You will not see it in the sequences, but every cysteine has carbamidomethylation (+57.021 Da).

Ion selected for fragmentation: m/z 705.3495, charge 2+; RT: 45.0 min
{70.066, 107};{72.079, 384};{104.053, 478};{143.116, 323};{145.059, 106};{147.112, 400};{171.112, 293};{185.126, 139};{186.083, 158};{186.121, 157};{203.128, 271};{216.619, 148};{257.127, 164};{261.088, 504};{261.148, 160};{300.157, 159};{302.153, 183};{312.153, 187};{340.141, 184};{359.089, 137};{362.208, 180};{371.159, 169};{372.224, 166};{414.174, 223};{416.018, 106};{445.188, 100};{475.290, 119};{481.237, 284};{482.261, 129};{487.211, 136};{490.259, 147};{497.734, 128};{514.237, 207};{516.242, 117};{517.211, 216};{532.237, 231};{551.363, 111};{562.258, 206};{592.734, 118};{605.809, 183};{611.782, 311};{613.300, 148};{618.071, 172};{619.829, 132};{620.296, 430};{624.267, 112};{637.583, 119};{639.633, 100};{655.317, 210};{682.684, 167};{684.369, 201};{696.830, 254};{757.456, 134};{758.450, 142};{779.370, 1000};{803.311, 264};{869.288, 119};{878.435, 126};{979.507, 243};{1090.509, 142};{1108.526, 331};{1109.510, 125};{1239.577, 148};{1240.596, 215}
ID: AVMETVGSCLTNK
ID confidence: probable
Calculated mass: 1408.6690 Da
From protein: Serine hydroxymethyltransferase (L484_004124, W9SNS7)
Location: 105-117
Observed mass: 1408.684 Da
Order not fixed by the main ion series: A1-V2, G7-C9, T11-N12
Peak annotations:
immonium V: 72.079
immonium M: 104.053
a(2): 143.116
internal GS: 145.059
y(1): 147.112
b(2): 171.112
internal ME: 261.088
b(3): 302.153
y(3): 362.208
y(4): 475.290
y(9)-H2O(2+): 481.237
b(5)-H2O: 514.237
b(5): 532.237
y(11)-NH3(2+): 611.782
b(6)-H2O: 613.300
y(11)(2+): 620.296
p-NH3(2+): 696.830
y(7): 779.370
y(8): 878.435
y(9): 979.507
y(10)-H2O: 1090.509
y(10): 1108.526
y(11): 1239.577

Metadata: Biological source: Morus alba. Cleaved with trypsin. Instrument: 6550 iFunnel Q-TOF LC/MS, CID.